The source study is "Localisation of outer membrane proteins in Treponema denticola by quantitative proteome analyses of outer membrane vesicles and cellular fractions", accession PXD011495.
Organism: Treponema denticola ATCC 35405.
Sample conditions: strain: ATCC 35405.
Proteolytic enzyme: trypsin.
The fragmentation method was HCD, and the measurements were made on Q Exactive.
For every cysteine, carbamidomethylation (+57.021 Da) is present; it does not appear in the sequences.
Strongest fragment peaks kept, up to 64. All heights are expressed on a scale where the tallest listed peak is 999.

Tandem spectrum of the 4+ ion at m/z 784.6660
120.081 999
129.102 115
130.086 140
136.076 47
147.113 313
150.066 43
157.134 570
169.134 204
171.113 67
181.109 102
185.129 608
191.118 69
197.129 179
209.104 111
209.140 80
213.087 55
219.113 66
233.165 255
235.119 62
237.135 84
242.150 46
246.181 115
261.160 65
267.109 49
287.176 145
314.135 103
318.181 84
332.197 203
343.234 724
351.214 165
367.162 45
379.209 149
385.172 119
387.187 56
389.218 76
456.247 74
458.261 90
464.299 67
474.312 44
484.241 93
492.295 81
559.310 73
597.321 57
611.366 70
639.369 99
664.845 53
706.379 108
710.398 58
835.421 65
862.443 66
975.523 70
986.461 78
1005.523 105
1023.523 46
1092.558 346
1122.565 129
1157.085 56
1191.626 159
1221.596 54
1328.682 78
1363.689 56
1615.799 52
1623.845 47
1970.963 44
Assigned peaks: immonium F 120.081 | y3+ 343.234 | b2+ 185.129 | a2+ 157.134 | y10+ 1092.558 | y1+ 147.113 | internal FI-CO 233.165 | internal PV-CO 169.134 | b3+ 332.197 | internal PV 197.129 | y11+ 1191.626 | internal GLAH 379.209 | y1-NH3+ 130.086 | internal PDTA 385.172 | y1-H2O+ 129.102 | y2+ 246.181 | internal AH 209.104 | y6+ 706.379 | y9+ 1005.523 | internal PDT 314.135 | internal AH-CO 181.109 | internal PDTAV 484.241 | y4+ 458.261 | internal FIG 318.181 | internal HV 237.135 | internal HV-CO 209.140 | y12+ 1328.682 | internal AFIG 389.218 | y5+ 559.310 | internal AF-CO 191.118 | internal IG 171.113 | internal AF 219.113 | internal FI 261.160 | y7+ 835.421 | internal HP 235.119 | b14++ 710.398 | internal PDTAVL 597.321 | internal DTAV 387.187 | y22++ 1157.085 | internal PD 213.087 | y12++ 664.845 | y15+ 1615.799 | internal EH 267.109 | internal GLA 242.150
What it could be:
- IAFIGLAHPDTAVLTSAEHVSGLEFTDPVK: 99%
Modified residues: none | Formula: C143H223N35O44 | Precursor error: +1.9 ppm | Explained intensity: 83% | Protein match: 5'-nucleotidase family protein (TDE_2257, Q73KG1) | Observed mass: 3134.635 Da | Residues whose order the peaks leave open: I1-A2, I4-H8, P9-L14, S16-E18, G22-L23